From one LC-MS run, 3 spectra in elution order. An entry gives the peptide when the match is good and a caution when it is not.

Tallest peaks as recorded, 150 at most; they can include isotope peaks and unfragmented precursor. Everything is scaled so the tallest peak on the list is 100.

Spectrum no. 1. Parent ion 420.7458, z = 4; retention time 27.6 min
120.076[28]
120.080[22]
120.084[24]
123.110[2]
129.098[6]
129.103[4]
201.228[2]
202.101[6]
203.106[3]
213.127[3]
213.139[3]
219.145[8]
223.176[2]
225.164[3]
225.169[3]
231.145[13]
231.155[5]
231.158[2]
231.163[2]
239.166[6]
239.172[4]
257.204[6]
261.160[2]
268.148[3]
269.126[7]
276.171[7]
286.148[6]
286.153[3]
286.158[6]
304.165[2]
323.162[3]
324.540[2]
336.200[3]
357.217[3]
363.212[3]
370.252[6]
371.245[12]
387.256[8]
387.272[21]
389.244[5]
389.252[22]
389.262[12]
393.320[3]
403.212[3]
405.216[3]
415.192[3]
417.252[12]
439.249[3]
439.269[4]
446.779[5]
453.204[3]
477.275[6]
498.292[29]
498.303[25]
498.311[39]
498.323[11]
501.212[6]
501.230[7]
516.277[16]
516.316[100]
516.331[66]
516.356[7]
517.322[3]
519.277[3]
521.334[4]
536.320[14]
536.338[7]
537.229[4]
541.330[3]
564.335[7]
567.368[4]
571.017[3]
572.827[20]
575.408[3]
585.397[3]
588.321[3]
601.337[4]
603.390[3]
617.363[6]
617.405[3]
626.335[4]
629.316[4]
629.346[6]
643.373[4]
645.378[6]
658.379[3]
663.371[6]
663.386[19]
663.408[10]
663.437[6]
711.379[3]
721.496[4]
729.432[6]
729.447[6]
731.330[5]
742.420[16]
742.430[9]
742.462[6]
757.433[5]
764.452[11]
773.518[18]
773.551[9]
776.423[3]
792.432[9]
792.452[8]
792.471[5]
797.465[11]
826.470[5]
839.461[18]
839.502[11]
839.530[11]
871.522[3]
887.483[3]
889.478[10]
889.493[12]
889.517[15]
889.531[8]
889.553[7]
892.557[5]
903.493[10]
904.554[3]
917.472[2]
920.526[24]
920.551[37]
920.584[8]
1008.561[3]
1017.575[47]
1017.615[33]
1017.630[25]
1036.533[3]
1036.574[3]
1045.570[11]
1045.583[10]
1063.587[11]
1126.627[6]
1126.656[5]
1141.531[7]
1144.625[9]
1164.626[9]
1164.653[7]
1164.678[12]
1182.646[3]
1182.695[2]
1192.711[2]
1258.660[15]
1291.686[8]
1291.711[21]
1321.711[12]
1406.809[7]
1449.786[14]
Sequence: KFLFVREPFERLV - 0.90
Monoisotopic mass: 1678.9559 Da; Error: -1.1 ppm; Matched intensity: 37%; Neutral mass: 1678.954 Da
Fragment annotation:
imm. F 120.080
y2 231.163
b2 276.171
y3-NH3 370.252
b3-H2O 371.245
y3 387.272
b3 389.252
y4-H2O 498.303
y4 516.316
internal LFVR 516.331
y4 13C 517.322
b4 536.320
y9++ 572.827
b5-H2O 617.363
y5-H2O 645.378
y5 663.386
y6-H2O 742.420
y12++ 776.423
y7 889.478
b7-NH3 903.493
b7 920.526
b8 1017.575
y8 1045.583
y9-H2O 1126.627
y9 1144.625
b9 1164.653
y10 1291.711
b11 1449.786

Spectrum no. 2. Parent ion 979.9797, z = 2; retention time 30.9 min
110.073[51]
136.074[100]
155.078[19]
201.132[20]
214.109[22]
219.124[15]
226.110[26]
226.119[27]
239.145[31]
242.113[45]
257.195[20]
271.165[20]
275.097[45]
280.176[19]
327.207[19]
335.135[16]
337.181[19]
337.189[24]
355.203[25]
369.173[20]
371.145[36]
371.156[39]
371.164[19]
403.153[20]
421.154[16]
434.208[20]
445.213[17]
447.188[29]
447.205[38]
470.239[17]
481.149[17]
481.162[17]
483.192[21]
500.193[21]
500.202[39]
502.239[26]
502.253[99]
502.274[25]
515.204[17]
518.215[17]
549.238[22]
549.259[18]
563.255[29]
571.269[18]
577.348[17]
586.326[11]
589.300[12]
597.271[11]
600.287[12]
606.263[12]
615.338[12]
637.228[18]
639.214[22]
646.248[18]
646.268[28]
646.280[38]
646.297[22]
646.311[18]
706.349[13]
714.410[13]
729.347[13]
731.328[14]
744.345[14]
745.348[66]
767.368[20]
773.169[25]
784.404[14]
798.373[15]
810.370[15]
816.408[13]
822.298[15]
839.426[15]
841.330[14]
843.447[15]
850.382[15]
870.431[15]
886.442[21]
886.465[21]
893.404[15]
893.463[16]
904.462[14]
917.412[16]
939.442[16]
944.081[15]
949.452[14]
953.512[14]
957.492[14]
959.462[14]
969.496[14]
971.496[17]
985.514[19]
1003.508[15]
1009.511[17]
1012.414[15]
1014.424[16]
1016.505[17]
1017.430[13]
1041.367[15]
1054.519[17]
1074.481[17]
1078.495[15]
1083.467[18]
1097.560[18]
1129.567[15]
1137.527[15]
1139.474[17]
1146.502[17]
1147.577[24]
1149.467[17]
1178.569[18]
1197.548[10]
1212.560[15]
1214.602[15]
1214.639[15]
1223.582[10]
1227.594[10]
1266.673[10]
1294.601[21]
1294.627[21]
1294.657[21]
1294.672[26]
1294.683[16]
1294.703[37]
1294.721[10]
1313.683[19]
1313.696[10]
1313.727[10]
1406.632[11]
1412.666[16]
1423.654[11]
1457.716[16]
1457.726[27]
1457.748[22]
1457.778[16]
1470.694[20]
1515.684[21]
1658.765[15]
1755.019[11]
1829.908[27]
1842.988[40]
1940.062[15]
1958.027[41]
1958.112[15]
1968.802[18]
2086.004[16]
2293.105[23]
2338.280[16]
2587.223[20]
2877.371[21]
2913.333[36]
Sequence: HHNLLVCSVSGFYPGSIE - 0.60
Neutral mass: 1957.945 Da
Fragment annotation:
imm. H 110.073
imm. Y 136.074
b3-H2O 371.156
b4 502.253
b5 615.338
b6 714.410
b13++ 729.347
b8-H2O 886.442
b8 904.462
precursor-NH3++ 971.496
b9-H2O 985.514
b9 1003.508
b11-H2O 1129.567
b11 1147.577
b12 1294.627
b13 1457.716

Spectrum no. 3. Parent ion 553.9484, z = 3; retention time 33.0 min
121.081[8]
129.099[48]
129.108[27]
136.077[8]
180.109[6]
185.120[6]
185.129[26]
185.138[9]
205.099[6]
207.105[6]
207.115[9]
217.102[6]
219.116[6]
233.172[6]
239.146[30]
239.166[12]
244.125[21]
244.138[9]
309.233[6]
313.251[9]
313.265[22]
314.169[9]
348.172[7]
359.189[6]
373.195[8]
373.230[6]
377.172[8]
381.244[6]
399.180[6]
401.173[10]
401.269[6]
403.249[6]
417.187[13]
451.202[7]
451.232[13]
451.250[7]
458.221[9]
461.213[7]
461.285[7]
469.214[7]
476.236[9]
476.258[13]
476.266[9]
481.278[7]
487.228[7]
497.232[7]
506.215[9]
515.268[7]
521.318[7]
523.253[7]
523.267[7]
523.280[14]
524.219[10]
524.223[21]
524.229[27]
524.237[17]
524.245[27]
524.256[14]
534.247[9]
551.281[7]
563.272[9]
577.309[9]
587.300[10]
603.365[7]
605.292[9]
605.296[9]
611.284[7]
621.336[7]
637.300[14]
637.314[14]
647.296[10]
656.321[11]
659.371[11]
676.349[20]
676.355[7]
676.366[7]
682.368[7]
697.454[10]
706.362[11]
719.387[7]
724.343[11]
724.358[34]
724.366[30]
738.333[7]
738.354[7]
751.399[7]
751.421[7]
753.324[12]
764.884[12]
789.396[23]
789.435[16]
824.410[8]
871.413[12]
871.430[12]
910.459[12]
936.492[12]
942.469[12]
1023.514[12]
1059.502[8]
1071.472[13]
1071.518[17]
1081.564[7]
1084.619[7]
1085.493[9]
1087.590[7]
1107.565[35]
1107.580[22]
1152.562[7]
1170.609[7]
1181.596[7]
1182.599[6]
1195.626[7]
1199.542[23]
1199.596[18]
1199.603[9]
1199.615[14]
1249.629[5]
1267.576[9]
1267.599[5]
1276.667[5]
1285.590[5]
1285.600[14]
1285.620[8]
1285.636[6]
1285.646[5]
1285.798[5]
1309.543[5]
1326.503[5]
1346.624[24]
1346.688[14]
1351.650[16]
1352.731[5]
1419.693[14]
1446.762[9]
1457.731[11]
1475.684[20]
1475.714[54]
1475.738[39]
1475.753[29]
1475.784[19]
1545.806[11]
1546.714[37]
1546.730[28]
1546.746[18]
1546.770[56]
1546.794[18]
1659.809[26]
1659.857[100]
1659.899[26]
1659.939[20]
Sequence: IAEFKEAFSLFDKD - 0.99
Monoisotopic mass: 1658.8192 Da; Error: +2.5 ppm; Matched intensity: 20%; Neutral mass: 1658.823 Da
Fragment annotation:
b2 185.129
y2-H2O 244.125
b3 314.169
y3 377.172
internal AEFK 476.258
y4-H2O 506.215
y4 524.237
y5 637.314
y6-H2O 706.362
y6 724.358
y12++ 738.354
y13-H2O++ 764.884
b7 789.396
y7 871.413
b8 936.492
y8 942.469
b9 1023.514
y9 1071.518
y10-H2O 1181.596
y10-H2O 13C 1182.599
y10 1199.596
y11 1346.688
y12-H2O 1457.731
y12 1475.714
y13 1546.746

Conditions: Sample: Homo sapiens. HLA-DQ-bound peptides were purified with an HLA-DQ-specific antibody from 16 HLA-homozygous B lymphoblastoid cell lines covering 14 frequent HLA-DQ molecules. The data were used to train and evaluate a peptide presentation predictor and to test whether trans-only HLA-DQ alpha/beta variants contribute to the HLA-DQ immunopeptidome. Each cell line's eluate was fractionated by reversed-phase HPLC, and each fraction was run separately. Experimental condition: run type: fraction series; strain: IHW09075; material: HLA-homozygous B lymphoblastoid cells; medium: RPMI with 15% fetal bovine serum and sodium pyruvate; extract: HLA-DQ-bound peptides (SPVL3 antibody affinity eluate); fraction: RP-HPLC fraction 24. There was no protease digestion in this experiment. Source instrument: TripleTOF 5600.